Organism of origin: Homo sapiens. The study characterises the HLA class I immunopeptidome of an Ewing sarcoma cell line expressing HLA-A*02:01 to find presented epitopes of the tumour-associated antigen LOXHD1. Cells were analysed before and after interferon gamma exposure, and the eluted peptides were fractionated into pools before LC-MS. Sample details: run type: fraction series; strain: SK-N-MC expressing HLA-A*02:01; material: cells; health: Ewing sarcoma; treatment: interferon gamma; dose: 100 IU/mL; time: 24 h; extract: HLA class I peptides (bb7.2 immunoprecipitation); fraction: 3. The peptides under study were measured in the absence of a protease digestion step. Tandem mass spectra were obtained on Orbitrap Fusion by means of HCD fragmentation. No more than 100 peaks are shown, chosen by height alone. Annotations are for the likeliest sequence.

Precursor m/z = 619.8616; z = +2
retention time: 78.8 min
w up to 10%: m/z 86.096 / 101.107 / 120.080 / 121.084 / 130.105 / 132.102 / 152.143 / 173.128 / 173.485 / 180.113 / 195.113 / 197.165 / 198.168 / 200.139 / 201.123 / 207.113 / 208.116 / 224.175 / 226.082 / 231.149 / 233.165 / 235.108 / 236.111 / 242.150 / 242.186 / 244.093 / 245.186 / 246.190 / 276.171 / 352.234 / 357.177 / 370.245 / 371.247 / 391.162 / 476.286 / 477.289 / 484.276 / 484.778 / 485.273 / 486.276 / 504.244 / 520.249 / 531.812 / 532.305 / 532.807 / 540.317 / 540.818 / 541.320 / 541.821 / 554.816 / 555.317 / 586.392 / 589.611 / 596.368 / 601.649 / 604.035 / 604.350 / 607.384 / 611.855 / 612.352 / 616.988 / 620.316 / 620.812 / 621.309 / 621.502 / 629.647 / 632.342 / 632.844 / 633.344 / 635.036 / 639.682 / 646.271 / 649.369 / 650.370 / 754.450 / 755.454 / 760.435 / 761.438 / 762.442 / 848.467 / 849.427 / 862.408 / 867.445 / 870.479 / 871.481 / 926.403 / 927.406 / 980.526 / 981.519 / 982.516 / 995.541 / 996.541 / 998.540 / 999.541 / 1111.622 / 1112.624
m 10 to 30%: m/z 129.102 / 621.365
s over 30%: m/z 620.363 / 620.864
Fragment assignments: y1 (132.10); y2 (245.19); y5 (607.38); y6 (754.45); b2 (242.19); b3 (370.25); b4 (485.27); b5 (632.34); b6 (760.44); b2-H2O (224.18); b3-H2O (352.23); a1 (101.11); int LQD (357.18); int QDF (391.16); int KSFL (476.29); int LQDF (504.24); Imm-L/I (86.10); Imm-F (120.08); Imm-F M+1 (121.08); y2 M+1 (246.19); b4 M+1 (486.28)
Best hit: KLQDFKSFLL (firm)
Calculated mass: 1237.7071 Da
Intensity explained: 9%
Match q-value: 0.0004
Protein: Serine hydroxymethyltransferase, mitochondrial (SHMT2, P34897)
Position in protein: 464-473